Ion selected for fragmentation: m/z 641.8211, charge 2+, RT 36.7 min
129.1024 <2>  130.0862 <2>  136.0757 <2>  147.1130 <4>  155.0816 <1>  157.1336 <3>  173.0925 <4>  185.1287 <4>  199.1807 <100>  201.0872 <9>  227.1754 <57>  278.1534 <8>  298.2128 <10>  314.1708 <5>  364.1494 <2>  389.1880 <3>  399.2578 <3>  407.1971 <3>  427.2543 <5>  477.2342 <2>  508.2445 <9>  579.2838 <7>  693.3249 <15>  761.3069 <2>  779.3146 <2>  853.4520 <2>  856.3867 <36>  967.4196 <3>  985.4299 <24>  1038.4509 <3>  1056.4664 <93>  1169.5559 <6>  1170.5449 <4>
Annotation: 129.1024 (y1-H2O) | 130.0862 (y1-NH3) | 136.0757 (immonium Y) | 147.1130 (y1) | 155.0816 (int(AT-H2O)) | 157.1336 (int(LA-CO)) | 173.0925 (int(AT)) | 185.1287 (int(LA)) | 199.1807 (a2) | 201.0872 (int(AE)) | 227.1754 (b2) | 278.1534 (y2) | 298.2128 (b3) | 314.1708 (int(LAE)) | 364.1494 (int(AEY)) | 389.1880 (y3-H2O) | 399.2578 (a4) | 407.1971 (y3) | 427.2543 (b4) | 477.2342 (int(LAEY)) | 508.2445 (y4) | 579.2838 (y5) | 693.3249 (y6) | 856.3867 (y7) | 967.4196 (y8-H2O) | 985.4299 (y8) | 1038.4509 (y9-H2O) | 1056.4664 (y9) | 1169.5559 (y10)
Proposed peptide: LLAEYNATQ[+0.9840]MK
Probability correct: 99%
PTMs: deamidation on Q9
Elemental formula: C56H91N13O19S
Intensity explained: 98%
Source protein: Cyclic nucleotide-gated channel alpha-3 (CNGA3, Q16281)
Taxon: Homo sapiens
Precursor neutral mass: 1281.628 Da

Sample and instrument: Source species: Homo sapiens. Protease for the digest: trypsin. Tandem mass spectra were obtained by HCD.